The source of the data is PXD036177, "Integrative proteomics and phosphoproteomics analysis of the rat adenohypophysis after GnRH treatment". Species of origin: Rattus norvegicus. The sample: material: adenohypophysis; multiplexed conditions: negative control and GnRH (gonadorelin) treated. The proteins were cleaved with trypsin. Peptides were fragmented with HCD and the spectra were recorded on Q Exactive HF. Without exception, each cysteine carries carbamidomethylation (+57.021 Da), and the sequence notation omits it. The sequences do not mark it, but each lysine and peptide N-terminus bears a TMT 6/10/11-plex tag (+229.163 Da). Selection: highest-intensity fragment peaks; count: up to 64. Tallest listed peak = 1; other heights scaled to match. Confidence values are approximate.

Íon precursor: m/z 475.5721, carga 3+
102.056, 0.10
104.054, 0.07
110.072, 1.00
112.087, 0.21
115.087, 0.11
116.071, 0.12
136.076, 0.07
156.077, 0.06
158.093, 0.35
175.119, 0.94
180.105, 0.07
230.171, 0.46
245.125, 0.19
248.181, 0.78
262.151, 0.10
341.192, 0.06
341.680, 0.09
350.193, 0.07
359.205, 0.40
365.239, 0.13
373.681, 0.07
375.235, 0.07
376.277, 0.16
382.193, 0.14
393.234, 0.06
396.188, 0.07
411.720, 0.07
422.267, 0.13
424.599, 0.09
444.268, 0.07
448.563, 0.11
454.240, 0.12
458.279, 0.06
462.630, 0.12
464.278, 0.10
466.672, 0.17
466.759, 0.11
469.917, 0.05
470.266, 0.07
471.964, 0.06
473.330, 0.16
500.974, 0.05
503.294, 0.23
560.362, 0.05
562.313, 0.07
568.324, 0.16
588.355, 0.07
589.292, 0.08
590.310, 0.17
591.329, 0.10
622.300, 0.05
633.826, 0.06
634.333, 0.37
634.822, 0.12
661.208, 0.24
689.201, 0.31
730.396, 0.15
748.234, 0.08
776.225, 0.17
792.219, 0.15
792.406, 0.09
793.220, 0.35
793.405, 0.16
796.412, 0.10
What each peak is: 175.119: y1 +R, 375.235: y3 +SL, 503.294: y4 +Q, 634.333: y5 +M, 393.234: b1 +Y, 396.188: b4^2+ +M(+15.99)NH, 158.093: y1-NH3, 590.310: b3-CH4SO, 365.239: a1, 454.240: prec-CH4SO^3+, 104.054: immonium M, 110.072: immonium H, 112.087: immonium R-NH3, 136.076: immonium Y, 230.171: cleaved tag
Shortlist:
1) YM(+15.99)NHMQSLR, 0.95
Chemical formula: C57[13C]4H98N17[15N]O17S2
Calculated mass: 1423.6903 Da
Matched intensity: 40%
Bonds covered: 5 of 8
Protein's organism: Rattus norvegicus